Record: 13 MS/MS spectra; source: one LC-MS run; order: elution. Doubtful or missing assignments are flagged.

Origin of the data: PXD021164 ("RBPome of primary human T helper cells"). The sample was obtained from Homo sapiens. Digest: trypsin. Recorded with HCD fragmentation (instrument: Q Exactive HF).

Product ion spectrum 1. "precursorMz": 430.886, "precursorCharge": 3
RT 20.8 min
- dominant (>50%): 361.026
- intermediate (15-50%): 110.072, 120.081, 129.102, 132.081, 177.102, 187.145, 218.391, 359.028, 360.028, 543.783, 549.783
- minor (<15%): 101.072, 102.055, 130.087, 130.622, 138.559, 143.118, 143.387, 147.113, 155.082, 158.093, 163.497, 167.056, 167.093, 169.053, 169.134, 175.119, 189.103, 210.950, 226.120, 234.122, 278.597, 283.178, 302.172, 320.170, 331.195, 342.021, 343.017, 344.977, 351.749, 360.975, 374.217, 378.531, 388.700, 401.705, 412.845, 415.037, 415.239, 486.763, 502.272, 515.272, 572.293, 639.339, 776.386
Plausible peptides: no reliable match

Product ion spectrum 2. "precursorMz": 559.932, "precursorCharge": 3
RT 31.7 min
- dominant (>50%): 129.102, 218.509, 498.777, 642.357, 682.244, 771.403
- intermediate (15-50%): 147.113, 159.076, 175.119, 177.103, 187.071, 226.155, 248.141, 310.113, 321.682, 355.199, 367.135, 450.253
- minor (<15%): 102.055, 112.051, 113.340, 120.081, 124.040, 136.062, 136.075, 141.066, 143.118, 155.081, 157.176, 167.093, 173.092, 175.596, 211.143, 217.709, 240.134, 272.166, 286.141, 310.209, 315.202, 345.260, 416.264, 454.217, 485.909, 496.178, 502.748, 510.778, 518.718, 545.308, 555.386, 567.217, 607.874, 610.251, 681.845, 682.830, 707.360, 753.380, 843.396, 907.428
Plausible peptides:
#1 GEEGH[+57.0215]DPKEPEQLR - 65%
Fragment assignments: 102.055 imm(E) | 159.076 a2 | 175.119 y1 | 187.071 b2 | 226.155 internal PK | 310.113 internal H[+57.0215]D | 321.682 y5++ | 355.199 internal PKE | 367.135 internal GH[+57.0215]D | 416.264 y3 | 450.253 y7++ | 496.178 internal EGH[+57.0215]D | 498.777 y8++ | 518.718 b9++ | 545.308 y4 | 567.217 b5 | 642.357 y5 | 681.845 y11++ | 682.244 b6 | 771.403 y6

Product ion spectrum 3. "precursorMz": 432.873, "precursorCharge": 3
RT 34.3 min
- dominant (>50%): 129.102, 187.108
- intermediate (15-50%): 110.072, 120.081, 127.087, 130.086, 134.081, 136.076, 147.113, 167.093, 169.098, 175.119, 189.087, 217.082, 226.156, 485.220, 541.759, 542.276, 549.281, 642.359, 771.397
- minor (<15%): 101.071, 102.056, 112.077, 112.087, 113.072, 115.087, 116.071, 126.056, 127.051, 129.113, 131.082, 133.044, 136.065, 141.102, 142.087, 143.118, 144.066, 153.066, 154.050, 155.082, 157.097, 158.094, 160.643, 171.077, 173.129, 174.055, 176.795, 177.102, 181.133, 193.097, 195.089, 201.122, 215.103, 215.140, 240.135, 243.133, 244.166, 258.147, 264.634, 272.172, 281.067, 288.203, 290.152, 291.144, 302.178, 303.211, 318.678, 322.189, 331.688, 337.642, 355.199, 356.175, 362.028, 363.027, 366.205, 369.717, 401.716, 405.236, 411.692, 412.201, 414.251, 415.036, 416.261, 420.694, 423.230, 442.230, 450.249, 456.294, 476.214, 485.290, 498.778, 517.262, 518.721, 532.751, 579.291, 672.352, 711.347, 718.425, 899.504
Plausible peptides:
#1 DVIEEH[+57.0215]GPSEK - 75%
Fragment assignments: 102.056 imm(E) | 110.072 imm(H) | 129.102 y1-H2O | 130.086 y1-NH3 | 147.113 y1 | 187.108 a2 | 215.103 b2 | 258.147 y2-H2O | 356.175 y6++ | 411.692 y7-H2O++ | 420.694 y7++ | 442.230 y4-H2O | 476.214 y8-H2O++ | 485.220 y8++ | 517.262 y5 | 532.751 y9-H2O++ | 541.759 y9++ | 711.347 y6

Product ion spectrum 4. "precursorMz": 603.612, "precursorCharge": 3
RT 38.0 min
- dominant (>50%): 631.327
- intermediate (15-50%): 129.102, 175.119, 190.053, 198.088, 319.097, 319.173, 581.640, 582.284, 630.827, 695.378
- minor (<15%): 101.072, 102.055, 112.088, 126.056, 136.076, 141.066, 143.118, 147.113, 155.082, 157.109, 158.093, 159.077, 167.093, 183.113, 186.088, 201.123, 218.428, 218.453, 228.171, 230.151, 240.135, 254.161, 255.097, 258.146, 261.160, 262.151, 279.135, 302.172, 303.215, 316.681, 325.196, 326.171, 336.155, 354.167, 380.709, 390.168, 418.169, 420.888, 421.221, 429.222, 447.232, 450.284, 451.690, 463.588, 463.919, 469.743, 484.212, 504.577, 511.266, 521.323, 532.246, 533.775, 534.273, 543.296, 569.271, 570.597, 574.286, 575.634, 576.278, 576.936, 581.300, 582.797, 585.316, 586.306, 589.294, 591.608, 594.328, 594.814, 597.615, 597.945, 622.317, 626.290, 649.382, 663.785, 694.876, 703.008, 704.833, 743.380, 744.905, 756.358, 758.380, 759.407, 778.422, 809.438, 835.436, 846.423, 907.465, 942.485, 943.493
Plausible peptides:
#1 RPAE[+57.0215]DM[+15.9949]EEEQAFKR - 55%
#2 [+57.0215]-RPAEDM[+15.9949]EEEQAFKR - 10%
#3 RPAED[+57.0215]M[+15.9949]EEEQAFKR - 5%
Fragment assignments for the leading candidate: 101.072 imm(Q) | 102.055 imm(E) | 112.088 imm(R-NH3) | 157.109 y1-H2O | 158.093 y1-NH3 | 175.119 y1 | 254.161 b2 | 261.160 y4++ | 303.215 y2 | 316.681 y5-NH3++ | 325.196 b3 | 380.709 y6-H2O++ | 450.284 y3 | 451.690 b7++ | 511.266 b4 | 521.323 y4 | 582.284 prec-CH4SO+++ | 597.615 prec-H2O+++ | 597.945 prec-NH3+++ | 626.290 b5 | 649.382 y5 | 778.422 y6 | 907.465 y7

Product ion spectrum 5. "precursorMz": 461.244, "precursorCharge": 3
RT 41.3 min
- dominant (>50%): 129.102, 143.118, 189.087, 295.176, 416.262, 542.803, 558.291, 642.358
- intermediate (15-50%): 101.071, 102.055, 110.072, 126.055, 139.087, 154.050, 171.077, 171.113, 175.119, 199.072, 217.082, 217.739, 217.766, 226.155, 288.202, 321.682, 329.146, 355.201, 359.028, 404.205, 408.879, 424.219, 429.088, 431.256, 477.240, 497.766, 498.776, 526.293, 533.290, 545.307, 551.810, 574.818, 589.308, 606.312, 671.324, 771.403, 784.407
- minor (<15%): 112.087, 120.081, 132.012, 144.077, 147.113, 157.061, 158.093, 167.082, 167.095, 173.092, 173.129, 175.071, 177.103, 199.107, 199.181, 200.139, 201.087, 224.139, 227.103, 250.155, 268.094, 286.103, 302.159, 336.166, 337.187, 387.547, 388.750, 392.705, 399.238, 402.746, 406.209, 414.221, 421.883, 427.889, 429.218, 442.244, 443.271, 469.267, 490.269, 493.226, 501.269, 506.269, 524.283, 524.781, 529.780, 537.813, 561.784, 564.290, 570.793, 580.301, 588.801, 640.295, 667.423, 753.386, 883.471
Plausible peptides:
#1 AVAEQVLH[+57.0215]SQSR - 90%
PTMs: carbamidomethylation on H8
Chemical formula: C57H96N20O20
Fragment assignments: 101.071 imm(Q) | 102.055 imm(E) | 110.072 imm(H) | 112.087 imm(R-NH3) | 143.118 a2 | 158.093 y1-NH3 | 171.113 b2 | 175.119 y1 | 224.139 b3-H2O | 329.146 internal AEQ | 336.166 y5++ | 392.705 y6++ | 442.244 y7++ | 477.240 y4 | 506.269 y8++ | 561.784 y9-H2O++ | 570.793 y9++ | 580.301 b6-H2O | 606.312 y10++ | 671.324 y5 | 784.407 y6 | 883.471 y7

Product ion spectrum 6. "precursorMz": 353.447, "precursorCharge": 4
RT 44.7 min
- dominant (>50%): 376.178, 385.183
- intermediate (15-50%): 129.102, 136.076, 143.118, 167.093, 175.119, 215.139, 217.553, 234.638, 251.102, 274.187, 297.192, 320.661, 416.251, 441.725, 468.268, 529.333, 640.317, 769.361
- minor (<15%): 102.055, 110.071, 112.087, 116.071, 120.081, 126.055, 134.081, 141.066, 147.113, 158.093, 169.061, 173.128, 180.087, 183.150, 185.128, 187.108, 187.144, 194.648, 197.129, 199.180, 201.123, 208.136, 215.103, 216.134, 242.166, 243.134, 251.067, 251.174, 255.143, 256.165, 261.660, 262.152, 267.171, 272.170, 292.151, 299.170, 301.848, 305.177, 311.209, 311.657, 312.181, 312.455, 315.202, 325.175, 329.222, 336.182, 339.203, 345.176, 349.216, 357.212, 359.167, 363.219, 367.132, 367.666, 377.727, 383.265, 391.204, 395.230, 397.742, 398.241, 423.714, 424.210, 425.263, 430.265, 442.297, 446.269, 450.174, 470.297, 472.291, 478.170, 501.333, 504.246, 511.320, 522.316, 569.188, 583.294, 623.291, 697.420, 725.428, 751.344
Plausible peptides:
#1 SKVTLLEGDH[+57.0215]VR - 90%
PTMs: carbamidomethylation on H10
Chemical formula: C60H103N19O20
Fragment assignments: 102.055 imm(E) | 110.071 imm(H) | 112.087 imm(R-NH3) | 158.093 y1-NH3 | 173.128 internal VT-CO | 175.119 y1 | 187.144 internal TL-CO | 197.129 internal TL-H2O | 201.123 internal VT | 215.139 internal TL | 216.134 b2 | 234.638 y3++ | 243.134 internal LE | 256.165 b5-H2O++ | 274.187 y2 | 292.151 y4++ | 297.192 b3-H2O | 311.657 y5-H2O++ | 315.202 b3 | 320.661 y5++ | 376.178 y6-H2O++ | 385.183 y6++ | 398.241 b4-H2O | 416.251 b4 | 441.725 y7++ | 468.268 y3 | 511.320 b5-H2O | 529.333 b5 | 583.294 y4 | 623.291 y5-NH3 | 640.317 y5 | 751.344 y6-H2O | 769.361 y6

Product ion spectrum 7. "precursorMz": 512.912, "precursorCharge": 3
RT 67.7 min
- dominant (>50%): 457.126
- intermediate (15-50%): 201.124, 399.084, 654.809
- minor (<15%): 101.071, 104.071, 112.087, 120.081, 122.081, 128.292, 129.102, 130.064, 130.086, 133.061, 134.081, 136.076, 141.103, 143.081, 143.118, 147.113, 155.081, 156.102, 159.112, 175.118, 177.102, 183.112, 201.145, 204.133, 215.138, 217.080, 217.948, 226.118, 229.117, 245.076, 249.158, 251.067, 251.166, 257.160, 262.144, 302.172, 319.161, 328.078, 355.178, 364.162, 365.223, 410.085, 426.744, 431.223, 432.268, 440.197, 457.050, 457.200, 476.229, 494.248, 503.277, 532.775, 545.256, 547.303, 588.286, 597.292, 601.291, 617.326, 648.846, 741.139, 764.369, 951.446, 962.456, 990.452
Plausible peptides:
#1 DLDELSRYPED[+57.0215]K - 65%
#2 DLDELSRYPE[+57.0215]DK - 10%
Fragment assignments for the leading candidate: 112.087 imm(R-NH3) | 129.102 y1-H2O | 130.086 y1-NH3 | 136.076 imm(Y) | 147.113 y1 | 201.124 a2 | 229.117 b2 | 319.161 y2 | 476.229 y7++ | 532.775 y8++ | 545.256 y4 | 588.286 y9-H2O++ | 597.292 y9++ | 654.809 y10++ | 951.446 y7

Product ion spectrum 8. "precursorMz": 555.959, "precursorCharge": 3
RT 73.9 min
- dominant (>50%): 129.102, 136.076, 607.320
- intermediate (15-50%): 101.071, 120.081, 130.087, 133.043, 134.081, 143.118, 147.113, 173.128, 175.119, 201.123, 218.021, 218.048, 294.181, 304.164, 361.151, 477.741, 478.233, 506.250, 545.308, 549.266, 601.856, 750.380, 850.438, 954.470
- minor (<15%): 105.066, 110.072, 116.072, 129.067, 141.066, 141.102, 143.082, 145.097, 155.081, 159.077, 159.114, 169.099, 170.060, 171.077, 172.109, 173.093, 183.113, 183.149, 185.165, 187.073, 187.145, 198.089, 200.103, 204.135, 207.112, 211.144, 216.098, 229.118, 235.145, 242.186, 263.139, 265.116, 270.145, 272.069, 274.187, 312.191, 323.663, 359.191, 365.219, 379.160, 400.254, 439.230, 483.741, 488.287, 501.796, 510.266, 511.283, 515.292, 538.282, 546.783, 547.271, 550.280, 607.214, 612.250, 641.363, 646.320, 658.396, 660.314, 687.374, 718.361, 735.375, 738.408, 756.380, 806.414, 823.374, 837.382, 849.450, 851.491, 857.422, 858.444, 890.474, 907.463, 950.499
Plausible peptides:
#1 [+57.0215]-ASYVAPLTAQPATYR - 90%
PTMs: carbamidomethylation on the N-terminus
Chemical formula: C75H116N20O23
Fragment assignments: 101.071 a1 | 129.067 b1 | 136.076 imm(Y) | 175.119 y1 | 198.089 b2-H2O | 216.098 b2 | 270.145 internal PAT | 294.181 internal PLT-H2O | 304.164 y5++ | 312.191 internal PLT | 359.191 y6-H2O++ | 361.151 b3-H2O | 379.160 b3 | 439.230 y3 | 478.233 b4 | 510.266 y4 | 549.266 b5 | 550.280 prec-NH3+++ | 607.320 y5 | 646.320 b6 | 735.375 y6 | 806.414 y7 | 907.463 y8

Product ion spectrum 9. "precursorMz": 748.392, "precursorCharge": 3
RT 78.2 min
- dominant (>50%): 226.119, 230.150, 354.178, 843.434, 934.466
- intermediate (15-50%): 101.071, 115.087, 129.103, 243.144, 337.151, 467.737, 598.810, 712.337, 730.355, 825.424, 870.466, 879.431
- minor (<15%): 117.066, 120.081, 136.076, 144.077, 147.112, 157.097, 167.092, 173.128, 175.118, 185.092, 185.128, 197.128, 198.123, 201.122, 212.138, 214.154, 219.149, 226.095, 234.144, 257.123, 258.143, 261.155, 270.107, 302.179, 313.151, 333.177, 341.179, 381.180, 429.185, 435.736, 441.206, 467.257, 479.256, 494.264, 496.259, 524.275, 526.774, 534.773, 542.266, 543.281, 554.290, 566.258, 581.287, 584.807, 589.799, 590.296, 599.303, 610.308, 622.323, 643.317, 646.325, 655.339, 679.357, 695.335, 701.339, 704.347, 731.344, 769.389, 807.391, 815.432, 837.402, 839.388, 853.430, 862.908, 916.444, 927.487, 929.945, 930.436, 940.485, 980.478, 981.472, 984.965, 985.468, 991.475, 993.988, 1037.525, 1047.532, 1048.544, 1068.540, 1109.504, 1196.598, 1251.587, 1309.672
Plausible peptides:
#1 FSH[+57.0215]LTSLPQQLPSQQLM[+15.9949]SK - 35%
Fragment assignments: 101.071 imm(Q) | 120.081 imm(F) | 129.103 y1-H2O | 147.112 y1 | 234.144 y2 | 313.151 internal PSQ | 354.178 internal PQQ | 381.180 y3 | 429.185 b3 | 435.736 y8-CH4SO++ | 441.206 internal PSQQ | 467.257 internal LPQQ | 467.737 y8++ | 494.264 y4 | 524.275 y9++ | 534.773 b9++ | 542.266 b4 | 554.290 internal PSQQL | 589.799 b10-H2O++ | 590.296 b10-NH3++ | 598.810 b10++ | 622.323 y5 | 643.317 b5 | 655.339 b11++ | 712.337 b6-H2O | 730.355 b6 | 815.432 a7 | 825.424 b7-H2O | 837.402 y7 | 843.434 b7 | 870.466 y8-CH4SO | 916.444 y8-H2O | 934.466 y8 | 940.485 b8 | 1047.532 y9 | 1048.544 y18++ | 1068.540 b9 | 1196.598 b10 | 1309.672 b11

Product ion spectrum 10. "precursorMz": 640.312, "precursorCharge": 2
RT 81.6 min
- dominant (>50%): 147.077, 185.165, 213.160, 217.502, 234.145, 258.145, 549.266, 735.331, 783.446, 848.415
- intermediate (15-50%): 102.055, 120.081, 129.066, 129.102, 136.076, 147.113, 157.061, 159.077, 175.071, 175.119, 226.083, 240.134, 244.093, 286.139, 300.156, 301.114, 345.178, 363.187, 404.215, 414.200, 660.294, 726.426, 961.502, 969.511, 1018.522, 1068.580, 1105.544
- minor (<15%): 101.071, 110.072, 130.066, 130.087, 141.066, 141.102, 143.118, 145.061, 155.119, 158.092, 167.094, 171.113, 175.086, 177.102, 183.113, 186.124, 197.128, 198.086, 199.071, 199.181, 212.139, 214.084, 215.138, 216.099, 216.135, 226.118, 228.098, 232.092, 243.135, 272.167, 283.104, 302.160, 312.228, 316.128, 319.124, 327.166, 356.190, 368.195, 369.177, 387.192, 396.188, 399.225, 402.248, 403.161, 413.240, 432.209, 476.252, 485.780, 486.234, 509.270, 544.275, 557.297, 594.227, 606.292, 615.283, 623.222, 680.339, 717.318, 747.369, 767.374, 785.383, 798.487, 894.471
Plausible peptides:
#1 SSSGLLE[+57.0215]WESK - 75%
Fragment assignments: 102.055 imm(E) | 129.102 y1-H2O | 130.087 y1-NH3 | 147.077 a2 | 147.113 y1 | 157.061 b2-H2O | 175.071 b2 | 214.084 internal SSG-H2O | 216.135 y2-H2O | 232.092 internal SSG | 234.145 y2 | 240.134 internal SGL-H2O | 244.093 b3-H2O | 258.145 internal SGL | 301.114 b4-H2O | 319.124 b4 | 345.178 y3-H2O | 363.187 y3 | 403.161 internal WES | 404.215 a5 | 413.240 internal LLE[+57.0215] | 414.200 b5-H2O | 432.209 b5 | 486.234 internal LE[+57.0215]W | 544.275 y9-H2O++ | 549.266 y4 | 717.318 y5-H2O | 735.331 y5 | 848.415 y6 | 961.502 y7 | 1018.522 y8 | 1105.544 y9

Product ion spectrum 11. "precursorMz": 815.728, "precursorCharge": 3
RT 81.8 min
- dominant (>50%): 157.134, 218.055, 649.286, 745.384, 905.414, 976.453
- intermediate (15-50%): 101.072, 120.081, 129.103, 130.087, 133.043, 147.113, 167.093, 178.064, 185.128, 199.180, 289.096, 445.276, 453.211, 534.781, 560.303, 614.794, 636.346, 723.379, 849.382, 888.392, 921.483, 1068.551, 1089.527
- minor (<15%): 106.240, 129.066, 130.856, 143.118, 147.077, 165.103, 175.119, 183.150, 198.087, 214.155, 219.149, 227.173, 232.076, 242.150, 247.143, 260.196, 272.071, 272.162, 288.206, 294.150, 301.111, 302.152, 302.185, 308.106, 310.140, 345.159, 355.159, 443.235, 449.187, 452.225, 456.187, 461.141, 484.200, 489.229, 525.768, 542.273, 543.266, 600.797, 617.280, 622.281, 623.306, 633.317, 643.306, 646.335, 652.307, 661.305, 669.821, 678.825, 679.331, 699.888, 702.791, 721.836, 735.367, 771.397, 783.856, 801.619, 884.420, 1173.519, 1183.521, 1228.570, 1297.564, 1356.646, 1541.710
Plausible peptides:
#1 ALSAVH[+57.0215]SPTFC[+57.0215]QLAC[+57.0215]GQDGQLK - 70%
Fragment assignments: 101.072 imm(Q) | 120.081 imm(F) | 129.103 y1-H2O | 130.087 y1-NH3 | 133.043 imm(C(cam)) | 147.113 y1 | 157.134 a2 | 185.128 b2 | 214.155 internal QL-CO | 232.076 internal AC[+57.0215] | 242.150 internal QL | 260.196 y2 | 272.162 b3 | 289.096 internal C[+57.0215]Q | 308.106 internal FC[+57.0215] | 345.159 internal LAC[+57.0215] | 445.276 y4 | 452.225 internal SAVH[+57.0215] | 453.211 y8++ | 525.768 b10-H2O++ | 534.781 b10++ | 560.303 y5 | 600.797 y11-NH3++ | 614.794 b11++ | 636.346 b6 | 669.821 b12-H2O++ | 678.825 b12++ | 679.331 b12++ isotope | 723.379 b7 | 735.367 b13++ | 745.384 y7 | 888.392 y8-NH3 | 905.414 y8 | 921.483 b9 | 976.453 y9 | 1068.551 b10 | 1089.527 y10 | 1228.570 b11 | 1356.646 b12

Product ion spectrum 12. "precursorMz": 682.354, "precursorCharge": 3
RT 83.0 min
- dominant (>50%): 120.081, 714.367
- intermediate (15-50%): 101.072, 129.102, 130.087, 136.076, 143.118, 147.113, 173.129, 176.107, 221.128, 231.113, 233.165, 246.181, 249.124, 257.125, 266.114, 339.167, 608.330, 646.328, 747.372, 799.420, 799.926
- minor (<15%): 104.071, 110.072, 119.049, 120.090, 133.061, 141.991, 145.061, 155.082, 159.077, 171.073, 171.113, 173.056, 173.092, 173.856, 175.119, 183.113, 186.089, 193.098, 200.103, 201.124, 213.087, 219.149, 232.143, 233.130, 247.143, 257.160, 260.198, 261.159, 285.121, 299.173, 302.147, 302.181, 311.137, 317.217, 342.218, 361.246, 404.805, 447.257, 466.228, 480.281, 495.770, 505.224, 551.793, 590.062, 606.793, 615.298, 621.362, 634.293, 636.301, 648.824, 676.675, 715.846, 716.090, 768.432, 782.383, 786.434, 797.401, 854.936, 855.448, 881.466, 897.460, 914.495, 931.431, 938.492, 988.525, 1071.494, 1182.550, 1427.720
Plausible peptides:
#1 FTAQGLPDLNH[+57.0215]SQVYAVK - 70%
Fragment assignments: 101.072 imm(Q) | 110.072 imm(H) | 120.081 imm(F) | 129.102 y1-H2O | 130.087 y1-NH3 | 136.076 imm(Y) | 143.118 internal GL-CO | 147.113 y1 | 155.082 internal TA-H2O | 171.113 internal GL | 173.092 internal TA | 186.089 internal QG | 200.103 internal AQ | 213.087 internal PD | 221.128 a2 | 231.113 b2-H2O | 246.181 y2 | 249.124 b2 | 257.125 internal AQG | 299.173 internal QGL | 302.147 b3-H2O | 317.217 y3 | 480.281 y4 | 551.793 y9++ | 608.330 y10++ | 634.293 internal PDLNH[+57.0215] | 676.675 prec-NH3+++ | 714.367 y12++ | 799.420 y14++ | 799.926 y14++ isotope | 854.936 y15-NH3++ | 988.525 y8 | 1427.720 y12

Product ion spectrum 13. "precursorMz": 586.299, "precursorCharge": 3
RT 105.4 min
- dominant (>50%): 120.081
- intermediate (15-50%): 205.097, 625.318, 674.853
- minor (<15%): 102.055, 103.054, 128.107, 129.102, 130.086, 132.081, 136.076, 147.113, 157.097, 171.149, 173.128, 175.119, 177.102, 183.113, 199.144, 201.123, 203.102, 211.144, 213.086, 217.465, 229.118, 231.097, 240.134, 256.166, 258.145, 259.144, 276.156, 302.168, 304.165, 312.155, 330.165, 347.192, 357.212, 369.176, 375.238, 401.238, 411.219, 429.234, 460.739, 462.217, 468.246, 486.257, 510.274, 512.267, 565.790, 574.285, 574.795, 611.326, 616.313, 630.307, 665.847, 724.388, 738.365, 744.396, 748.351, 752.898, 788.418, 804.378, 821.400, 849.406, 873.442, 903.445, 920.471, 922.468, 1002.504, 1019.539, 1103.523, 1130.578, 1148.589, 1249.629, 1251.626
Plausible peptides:
#1 FGVVTE[+57.0215]VVMIYDAEK - 30%
#2 FGVVTEVVM[+57.0215]IYDAEK - 5%
Fragment assignments for the leading candidate: 102.055 imm(E) | 120.081 imm(F) | 129.102 y1-H2O | 130.086 y1-NH3 | 136.076 imm(Y) | 147.113 y1 | 157.097 internal GV | 171.149 internal VV-CO | 173.128 internal VT-CO | 177.102 a2 | 183.113 internal VT-H2O | 199.144 internal VV | 201.123 internal VT | 205.097 b2 | 256.166 internal GVV | 258.145 y2-H2O | 276.156 y2 | 304.165 b3 | 330.165 y3-NH3 | 347.192 y3 | 357.212 internal GVVT | 462.217 y4 | 486.257 internal VVTE[+57.0215] | 738.365 y6